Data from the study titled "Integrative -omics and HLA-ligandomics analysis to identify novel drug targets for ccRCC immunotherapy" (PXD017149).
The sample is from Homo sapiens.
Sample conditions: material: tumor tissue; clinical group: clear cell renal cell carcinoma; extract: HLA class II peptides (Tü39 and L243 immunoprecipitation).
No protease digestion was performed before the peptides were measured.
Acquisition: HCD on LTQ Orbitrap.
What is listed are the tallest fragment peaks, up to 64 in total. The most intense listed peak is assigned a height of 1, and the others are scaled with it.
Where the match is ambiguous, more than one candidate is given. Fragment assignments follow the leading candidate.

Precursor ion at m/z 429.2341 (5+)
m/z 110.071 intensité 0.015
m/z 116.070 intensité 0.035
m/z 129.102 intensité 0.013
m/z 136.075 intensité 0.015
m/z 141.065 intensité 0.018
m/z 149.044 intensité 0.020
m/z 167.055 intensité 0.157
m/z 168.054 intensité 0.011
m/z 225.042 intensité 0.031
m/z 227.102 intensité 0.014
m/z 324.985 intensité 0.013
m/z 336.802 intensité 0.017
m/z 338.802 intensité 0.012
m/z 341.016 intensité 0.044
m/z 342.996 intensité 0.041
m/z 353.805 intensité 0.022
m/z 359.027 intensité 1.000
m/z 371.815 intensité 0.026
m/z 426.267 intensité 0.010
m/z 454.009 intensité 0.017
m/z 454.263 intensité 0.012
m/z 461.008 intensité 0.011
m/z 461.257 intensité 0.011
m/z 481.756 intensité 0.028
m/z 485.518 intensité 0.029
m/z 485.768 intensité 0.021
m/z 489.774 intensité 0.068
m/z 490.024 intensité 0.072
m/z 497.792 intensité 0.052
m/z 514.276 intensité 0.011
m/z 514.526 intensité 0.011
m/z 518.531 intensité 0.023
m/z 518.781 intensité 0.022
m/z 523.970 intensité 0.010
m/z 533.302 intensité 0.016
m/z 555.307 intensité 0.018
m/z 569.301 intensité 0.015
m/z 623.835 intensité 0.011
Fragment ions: 497.792 [y9(2+)]; 116.070 [y1]; 555.307 [y10(2+)]; 569.301 [y5]; 110.071 [Imm-H]; 227.102 [y2-18]; 623.835 [y11(2+)]
Proposed peptides:
#1 ADHRFLRHDGRLVARPEP (prob. 0.90)
Molecular formula: C93H148N34O25 | Intensity explained: 8% | Organism: Homo sapiens | Observed mass: 2141.134 Da | Residues whose order the peaks leave open: A1-R7, G10-V13, A14-E17